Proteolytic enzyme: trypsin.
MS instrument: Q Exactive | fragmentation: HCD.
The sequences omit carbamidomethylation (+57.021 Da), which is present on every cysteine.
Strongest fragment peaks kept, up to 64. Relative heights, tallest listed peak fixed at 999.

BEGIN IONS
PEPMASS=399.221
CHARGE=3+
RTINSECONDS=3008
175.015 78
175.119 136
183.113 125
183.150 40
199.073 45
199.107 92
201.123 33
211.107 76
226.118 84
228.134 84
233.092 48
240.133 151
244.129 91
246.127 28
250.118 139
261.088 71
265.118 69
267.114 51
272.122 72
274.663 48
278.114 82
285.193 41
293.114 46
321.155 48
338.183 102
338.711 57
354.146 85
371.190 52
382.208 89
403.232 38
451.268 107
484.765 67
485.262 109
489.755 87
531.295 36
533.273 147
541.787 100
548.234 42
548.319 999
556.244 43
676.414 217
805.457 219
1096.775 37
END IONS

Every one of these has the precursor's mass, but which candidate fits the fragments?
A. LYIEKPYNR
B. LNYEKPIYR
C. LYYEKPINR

Answer B: LNYEKPIYR. Count of matched b and y ions: 2 for A, 12 for B and 2 for C.

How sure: 0.99
Explained peaks:
y(1): 175.119
b(2)-NH3: 211.107
b(2): 228.134
int. NY-CO: 250.118
int. YE-CO: 265.118
y(4)++: 274.663
int. NY: 278.114
int. YE: 293.114
y(2)-NH3: 321.155
y(2): 338.183
y(5)++: 338.711
y(6)++: 403.232
y(3): 451.268
y(7)++: 484.765
y(4)-NH3: 531.295
y(8)-NH3++: 533.273
y(8)++: 541.787
y(4): 548.319
y(5): 676.414
y(6): 805.457